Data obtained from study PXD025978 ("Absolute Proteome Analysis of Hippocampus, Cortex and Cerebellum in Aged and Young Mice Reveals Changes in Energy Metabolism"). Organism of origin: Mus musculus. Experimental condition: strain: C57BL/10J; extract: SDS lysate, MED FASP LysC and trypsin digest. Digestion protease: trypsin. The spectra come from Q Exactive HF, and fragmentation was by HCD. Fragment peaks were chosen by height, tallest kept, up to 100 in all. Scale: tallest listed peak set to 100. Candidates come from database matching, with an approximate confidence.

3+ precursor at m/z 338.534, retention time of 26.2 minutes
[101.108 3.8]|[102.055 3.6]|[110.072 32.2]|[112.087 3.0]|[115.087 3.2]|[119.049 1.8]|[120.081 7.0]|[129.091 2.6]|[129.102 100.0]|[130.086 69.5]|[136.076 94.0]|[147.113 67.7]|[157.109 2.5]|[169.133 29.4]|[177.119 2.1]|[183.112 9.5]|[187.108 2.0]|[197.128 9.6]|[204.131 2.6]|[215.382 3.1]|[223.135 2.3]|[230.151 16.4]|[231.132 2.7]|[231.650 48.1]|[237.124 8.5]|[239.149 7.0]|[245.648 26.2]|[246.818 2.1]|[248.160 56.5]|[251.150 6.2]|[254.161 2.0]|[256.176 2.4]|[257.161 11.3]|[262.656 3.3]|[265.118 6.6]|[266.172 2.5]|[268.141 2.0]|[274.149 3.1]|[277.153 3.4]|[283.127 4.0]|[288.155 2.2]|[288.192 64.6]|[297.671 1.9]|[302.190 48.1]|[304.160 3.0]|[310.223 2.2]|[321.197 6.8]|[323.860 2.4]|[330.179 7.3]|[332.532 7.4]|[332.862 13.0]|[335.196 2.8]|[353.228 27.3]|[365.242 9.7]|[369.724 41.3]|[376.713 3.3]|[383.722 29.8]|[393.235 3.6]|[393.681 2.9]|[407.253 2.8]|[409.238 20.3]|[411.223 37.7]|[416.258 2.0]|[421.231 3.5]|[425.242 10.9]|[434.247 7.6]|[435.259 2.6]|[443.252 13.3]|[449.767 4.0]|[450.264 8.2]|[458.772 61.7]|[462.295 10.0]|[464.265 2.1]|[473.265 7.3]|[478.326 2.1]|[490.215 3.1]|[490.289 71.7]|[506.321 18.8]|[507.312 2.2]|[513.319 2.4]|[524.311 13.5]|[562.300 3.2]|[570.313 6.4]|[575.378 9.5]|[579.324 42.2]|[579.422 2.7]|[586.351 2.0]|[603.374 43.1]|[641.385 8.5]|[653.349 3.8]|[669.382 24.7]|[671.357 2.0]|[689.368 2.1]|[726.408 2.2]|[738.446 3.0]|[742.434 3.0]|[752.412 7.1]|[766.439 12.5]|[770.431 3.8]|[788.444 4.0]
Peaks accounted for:
101.108 imm(K)
110.072 imm(H)
112.087 imm(R-NH3)
129.102 y1-H2O
130.086 y1-NH3
136.076 imm(Y)
147.113 y1
169.133 a2
177.119 b3++
197.128 b2
230.151 y2-H2O
231.132 y2-NH3
237.124 int(YT-CO)
245.648 b4++
248.160 y2
251.150 int(HL)
256.176 int(VR)
262.656 y4++
265.118 int(YT)
277.153 int(LY)
302.190 b5++
332.532 parent-H2O+++
332.862 parent-NH3+++
353.228 b3
383.722 b6++
393.235 int(VRH)
407.253 int(RHL)
409.238 y6++
411.223 y3
425.242 b7-H2O++
434.247 b7++
449.767 y7-H2O++
450.264 y7-NH3++
458.772 y7++
462.295 a4
473.265 b4-NH3
490.289 b4
506.321 int(VRHL)
524.311 y4
570.313 int(RHLY)
575.378 a5
586.351 b5-NH3
603.374 b5
738.446 a6
766.439 b6
Top hit: PVRHLYTK (near certain)
PTMs: none | Theoretical neutral mass: 1012.5818 Da | Cleavages seen: 7 of 7 | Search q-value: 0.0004 | From protein: Heterogeneous nuclear ribonucleoprotein U (Hnrnpu, Q8VEK3) | Residues: 321-328 | Observed mass: 1012.580 Da | Specificity: one end was not made by the enzyme | Order not shown by the fragments: none